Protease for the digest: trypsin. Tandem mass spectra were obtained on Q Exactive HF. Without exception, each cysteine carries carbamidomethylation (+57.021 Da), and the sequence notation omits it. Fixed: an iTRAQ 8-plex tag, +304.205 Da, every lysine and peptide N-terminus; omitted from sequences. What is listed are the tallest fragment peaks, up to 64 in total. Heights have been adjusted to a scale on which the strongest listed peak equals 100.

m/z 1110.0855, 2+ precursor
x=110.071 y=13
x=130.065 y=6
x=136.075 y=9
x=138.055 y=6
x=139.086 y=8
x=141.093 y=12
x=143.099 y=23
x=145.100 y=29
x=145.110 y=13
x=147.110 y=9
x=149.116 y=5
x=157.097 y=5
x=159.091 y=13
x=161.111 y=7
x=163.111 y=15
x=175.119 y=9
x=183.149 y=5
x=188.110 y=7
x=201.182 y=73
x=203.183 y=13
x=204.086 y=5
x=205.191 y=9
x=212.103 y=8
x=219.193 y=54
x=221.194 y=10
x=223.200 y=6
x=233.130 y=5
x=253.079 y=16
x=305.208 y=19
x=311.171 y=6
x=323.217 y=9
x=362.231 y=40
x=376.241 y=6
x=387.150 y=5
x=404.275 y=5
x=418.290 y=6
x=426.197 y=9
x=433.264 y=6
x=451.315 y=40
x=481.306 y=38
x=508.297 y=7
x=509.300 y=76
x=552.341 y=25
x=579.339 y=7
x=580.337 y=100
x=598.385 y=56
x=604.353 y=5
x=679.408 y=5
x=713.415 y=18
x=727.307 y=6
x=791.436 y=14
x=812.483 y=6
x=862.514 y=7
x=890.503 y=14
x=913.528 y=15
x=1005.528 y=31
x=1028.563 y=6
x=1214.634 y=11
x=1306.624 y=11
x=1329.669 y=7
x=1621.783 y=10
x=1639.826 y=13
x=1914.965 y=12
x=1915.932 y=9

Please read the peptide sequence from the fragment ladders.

With a charge of 2+, the precursor at m/z 1110.0855 amounts to 2218.156 Da as a neutral molecule.

We read the y series from the C-terminus, starting from water plus a proton (19.018):
y1 451.315: +432.297 = K(+304.21)
y2 598.385: +147.070 = F
y3 713.415: +115.030 = D
y4 812.483: +99.068 = V
y5 913.528: +101.045 = T
y6 1028.563: +115.035 = D
y7 1214.634: +186.071 = W
y8 1329.669: +115.035 = D
y ion 1639.826: +310.157 = a stretch that the mass alone does not identify
MH+ minus the last y ion: 579.34 = a gap consistent with F + Q, after taking off the terminal +304.21

In the b series, reading runs from the N-terminus and begins at a proton (1.007):
b1 362.231: +361.224 = G with the terminal +304.21
b2 509.300: +147.069 = F
b3 580.337: +71.037 = A
b5 791.436: +211.099 = a gap consistent with N + P
b6 890.503: +99.067 = V
b7 1005.528: +115.025 = D
b9 1306.624: +301.096 = a gap consistent with D + W
b ion 1621.783: +315.159 = a stretch that the mass alone does not identify
Delta mass, final b ion to full peptide (MH+ minus water): 579.37 = a gap consistent with F + K(+304.21)

Together the steps give GFA<gap 211.099>VDWDTVDFK, with each open stretch written as its mass.

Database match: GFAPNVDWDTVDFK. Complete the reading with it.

- PN: calculated 211.096, observed 211.099
Peptide mass: 2218.152 Da (calculated).

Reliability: 99%
Identified fragments: W immonium at 159.091 | int(PN) at 212.103 | int(PNV) at 311.171 | b1 at 362.231 | int(PNVD) at 426.197 | y1 at 451.315 | a2 at 481.306 | b2 at 509.300 | a3 at 552.341 | b3 at 580.337 | y2 at 598.385 | y3 at 713.415 | int(PNVDWD) at 727.307 | b5 at 791.436 | y4 at 812.483 | b6 at 890.503 | y5 at 913.528 | b7 at 1005.528 | y6 at 1028.563 | y7 at 1214.634 | b9 at 1306.624 | y8 at 1329.669 | b12 at 1621.783 | y11 at 1639.826